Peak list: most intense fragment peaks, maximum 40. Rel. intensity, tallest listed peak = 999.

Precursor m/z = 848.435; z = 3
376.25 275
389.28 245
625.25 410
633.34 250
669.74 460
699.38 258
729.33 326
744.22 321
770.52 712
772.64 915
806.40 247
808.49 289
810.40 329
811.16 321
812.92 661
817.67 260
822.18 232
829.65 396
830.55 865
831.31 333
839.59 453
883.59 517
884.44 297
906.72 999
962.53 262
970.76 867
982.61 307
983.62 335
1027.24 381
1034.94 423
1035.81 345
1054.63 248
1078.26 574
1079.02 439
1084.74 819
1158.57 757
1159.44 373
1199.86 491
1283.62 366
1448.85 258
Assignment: DIFVEKPEVFDEIVIHDELEK
Chance of being right: 0.99
Mods: none
Share of listed intensity explained: 54%
Cleavages seen: 14 of 20
Measured neutral mass: 2542.283 Da
Peaks accounted for:
376.25 275 b3
389.28 245 y3
625.25 410 unassigned
633.34 250 y5
669.74 460 unassigned
699.38 258 unassigned
729.33 326 unassigned
744.22 321 y12²⁺
770.52 712 y6
772.64 915 y19³⁺ or b13-H2O²⁺
806.40 247 unassigned
808.49 289 unassigned
810.40 329 y20³⁺
811.16 321 unassigned
812.92 661 unassigned
817.67 260 unassigned
822.18 232 b14-H2O²⁺
829.65 396 b7
830.55 865 unassigned
831.31 333 unassigned
839.59 453 unassigned
883.59 517 y7
884.44 297 y7 M+1
906.72 999 y15²⁺
962.53 262 unassigned
970.76 867 y16²⁺
982.61 307 y8
983.62 335 unassigned
1027.24 381 unassigned
1034.94 423 y17²⁺
1035.81 345 unassigned
1054.63 248 unassigned
1078.26 574 b18²⁺
1079.02 439 unassigned
1084.74 819 y18²⁺
1158.57 757 y19²⁺
1159.44 373 unassigned
1199.86 491 unassigned
1283.62 366 unassigned
1448.85 258 b12

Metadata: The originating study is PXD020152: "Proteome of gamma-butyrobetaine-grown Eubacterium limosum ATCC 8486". The origin of the sample is Eubacterium limosum. Protease used: trypsin. The instrument was Orbitrap Fusion. Fragments were measured at unit resolution, so match them within 0.5 m/z.